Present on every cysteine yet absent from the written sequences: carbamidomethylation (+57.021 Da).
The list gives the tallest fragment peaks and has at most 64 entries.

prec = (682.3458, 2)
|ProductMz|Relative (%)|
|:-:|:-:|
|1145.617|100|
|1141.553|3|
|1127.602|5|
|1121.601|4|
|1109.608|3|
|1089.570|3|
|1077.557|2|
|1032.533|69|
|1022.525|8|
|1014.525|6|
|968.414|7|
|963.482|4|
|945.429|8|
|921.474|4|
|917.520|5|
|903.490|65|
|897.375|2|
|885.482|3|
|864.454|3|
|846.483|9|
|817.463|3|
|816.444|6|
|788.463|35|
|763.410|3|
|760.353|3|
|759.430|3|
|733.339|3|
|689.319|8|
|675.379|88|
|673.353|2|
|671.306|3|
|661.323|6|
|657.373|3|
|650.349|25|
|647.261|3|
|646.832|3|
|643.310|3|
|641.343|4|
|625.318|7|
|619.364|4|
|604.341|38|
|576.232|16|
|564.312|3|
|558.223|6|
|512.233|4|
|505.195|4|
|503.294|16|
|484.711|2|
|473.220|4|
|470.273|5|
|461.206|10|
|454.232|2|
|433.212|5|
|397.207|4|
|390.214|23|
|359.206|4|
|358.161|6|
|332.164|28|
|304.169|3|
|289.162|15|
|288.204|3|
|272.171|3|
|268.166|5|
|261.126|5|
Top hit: AM(+15.99)LEDIATLTGGR (prob. 99%)
Modifications: oxidation on M2
Formula: C56H98N16O21S
Precursor error: -3.1 ppm
Share of listed intensity explained: 84%
Cleavages seen: 10 of 12
Residues whose order the peaks leave open: G11-R13
Ion assignments: 289.162 (y3), 390.214 (y4), 503.294 (y5), 604.341 (y6), 675.379 (y7), 788.463 (y8), 903.490 (y9), 1032.533 (y10), 1145.617 (y11), 646.832 (y12++), 332.164 (b3), 461.206 (b4), 576.232 (b5), 689.319 (b6), 760.353 (b7), 657.373 (y7-H2O), 885.482 (y9-H2O), 1014.525 (y10-H2O), 1127.602 (y11-H2O), 564.312 (y11-H2O++), 268.166 (b3-CH4SO), 397.207 (b4-CH4SO), 512.233 (b5-CH4SO), 558.223 (b5-H2O), 625.318 (b6-CH4SO), 671.306 (b6-H2O), 304.169 (a3), 433.212 (a4), 661.323 (a6), 650.349 (parent-CH4SO++), 261.126 (M(+15.99)L internal), 358.161 (LED internal), 505.195 (M(+15.99)LED internal)
Probable second peptide in the scan: ELVGTTAQLEFR (2+), giving 763.410 (y6), 864.454 (y7), 1022.525 (y9), 1121.601 (y10)

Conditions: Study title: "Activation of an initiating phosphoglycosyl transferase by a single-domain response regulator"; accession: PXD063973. Taxonomy: Myxococcus xanthus DK 1622. Experimental condition: strain: DK1622 background; material: cells. Peptides were produced with trypsin as the protease. Instrument: Orbitrap Exploris 480; fragmentation: HCD.